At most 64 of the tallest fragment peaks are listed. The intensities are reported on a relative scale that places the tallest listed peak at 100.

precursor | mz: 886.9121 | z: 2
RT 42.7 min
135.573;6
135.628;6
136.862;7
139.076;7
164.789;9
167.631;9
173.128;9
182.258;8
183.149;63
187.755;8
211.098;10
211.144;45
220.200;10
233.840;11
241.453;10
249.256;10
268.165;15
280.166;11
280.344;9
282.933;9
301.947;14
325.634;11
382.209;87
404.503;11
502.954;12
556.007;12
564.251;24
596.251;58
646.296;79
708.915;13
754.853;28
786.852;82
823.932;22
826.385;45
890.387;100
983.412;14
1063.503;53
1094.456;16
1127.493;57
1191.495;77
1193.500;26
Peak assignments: a2 (173.128), int(PLG) (268.165), b3-H2O (280.166), int(PLGN) (382.209), y11-CH4SO^2 (564.251), y11^2 (596.251), y6 (646.296), y15-CH4SO^2 (754.853), y15^2 (786.852), y8-CH4SO (826.385), y8 (890.387), y11-CH4SO (1127.493), y11 (1191.495)
Top hit: VTPLGNPGM(ox)PM(ox)PGGMER
Confidence: probable
Alternatives: -
Precursor error: +2.3 ppm
Intensity explained: 60%
Bond coverage: 4 of 16
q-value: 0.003
Taxon: Candidatus Thiodictyon
Precursor neutral mass: 1771.810 Da
Order not fixed by the main ion series: V1-T2, P3-N6, P7-M9, P10-M11, P12-R17

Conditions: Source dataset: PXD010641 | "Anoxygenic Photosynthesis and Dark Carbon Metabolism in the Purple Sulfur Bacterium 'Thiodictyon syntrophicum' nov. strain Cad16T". Sample species: Candidatus Thiodictyon syntrophicum str. Cad16. Recorded for this sample: strain: Cad16T; genome: GCA_002813775.1; material: cells from in situ dialysis bag culture; medium: autotrophic Pfennig's medium II; setting: Lake Cadagno chemocline, in situ. Proteins were subjected to digestion with trypsin. The peptide ions were fragmented by HCD; the mass spectrometer was Q Exactive.